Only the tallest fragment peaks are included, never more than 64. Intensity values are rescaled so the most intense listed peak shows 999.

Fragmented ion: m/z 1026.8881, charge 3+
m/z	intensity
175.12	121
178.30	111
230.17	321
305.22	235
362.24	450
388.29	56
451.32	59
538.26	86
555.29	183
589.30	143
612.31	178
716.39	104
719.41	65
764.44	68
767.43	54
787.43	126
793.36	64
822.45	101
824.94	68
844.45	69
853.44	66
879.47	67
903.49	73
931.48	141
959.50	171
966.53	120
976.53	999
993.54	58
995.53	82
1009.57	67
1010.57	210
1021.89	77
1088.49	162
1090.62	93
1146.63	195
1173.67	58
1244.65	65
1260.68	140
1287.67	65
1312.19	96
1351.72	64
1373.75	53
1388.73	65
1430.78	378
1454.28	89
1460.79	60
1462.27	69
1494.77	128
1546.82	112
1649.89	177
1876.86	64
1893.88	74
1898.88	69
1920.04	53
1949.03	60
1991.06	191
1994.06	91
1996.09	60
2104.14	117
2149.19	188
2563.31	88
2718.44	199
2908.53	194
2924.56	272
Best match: (tmtpro)-GPP(ox)GSAGSP(ox)GK(tmtpro)DGLNGLPGPIGP(ox)P(ox)GPR
Estimated probability: 0.35
Close rivals: (tmtpro)-GPP(ox)GSAGSP(ox)GK(tmtpro)DGLNGLPGPIGPP(ox)GP(ox)R (confidence 0.35)
Fragment ions for the first candidate:
mz,ion
175.12,y1
305.22,tag ion
362.24,b1
538.26,y5-NH3
555.29,y5
612.31,y6
716.39,b5
767.43,b11++
787.43,b6
822.45,y8
824.94,b12++
844.45,b7
879.47,y9
903.49,a8
931.48,b8
959.50,y10-NH3
976.53,y10
995.53,b16++
1009.57,y18-NH3++
1146.63,y12
1260.68,y13
1373.75,y14
1430.78,y15

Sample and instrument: The sample was taken from Mus musculus. Sample details: strain: C57BL/6J; genotype: wild type; mixed in run: ages 6, 15, 24 and 30 months. Digested with trypsin. Instrument: Orbitrap Fusion Lumos.